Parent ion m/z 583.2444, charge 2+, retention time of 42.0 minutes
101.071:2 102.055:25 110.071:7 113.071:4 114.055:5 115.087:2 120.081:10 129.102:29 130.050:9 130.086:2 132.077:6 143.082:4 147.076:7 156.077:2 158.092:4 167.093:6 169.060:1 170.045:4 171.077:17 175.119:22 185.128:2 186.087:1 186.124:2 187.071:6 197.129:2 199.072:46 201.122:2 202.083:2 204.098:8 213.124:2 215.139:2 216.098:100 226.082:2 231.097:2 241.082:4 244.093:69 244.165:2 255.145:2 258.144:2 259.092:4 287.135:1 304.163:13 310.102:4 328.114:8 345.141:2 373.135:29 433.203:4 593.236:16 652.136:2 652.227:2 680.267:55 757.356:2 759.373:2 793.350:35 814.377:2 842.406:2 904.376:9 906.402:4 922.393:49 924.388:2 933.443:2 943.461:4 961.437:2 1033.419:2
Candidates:
  [Carbamidomethyl]-GEELSC[Carbamidomethyl]EER, 65%
  GE[Carbamidomethyl]ELSC[Carbamidomethyl]EER, 5%
The site of the modification is ambiguous.
Observed mass: 1164.474 Da
Fragment assignments (top candidate):
  102.055 imm. E
  158.092 y1-NH3+
  175.119 y1+
  201.122 int LS
  216.098 a2+
  226.082 b2-H2O+
  231.097 int EE-CO
  241.082 int EE-H2O
  244.093 b2+
  259.092 int EE
  287.135 y2-NH3+
  304.163 y2+
  345.141 a3+
  373.135 b3+
  433.203 y3+
  593.236 y4+
  680.267 y5+
  793.350 y6+
  904.376 y7-H2O+
  922.393 y7+
  1033.419 y8-H2O+

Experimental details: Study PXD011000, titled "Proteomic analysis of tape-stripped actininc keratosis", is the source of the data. The sample under study is from Homo sapiens. The sample: material: skin stratum corneum (tape strip); clinical group: normal skin. The digest was prepared with trypsin. Spectra from Q Exactive, fragmentation method HCD.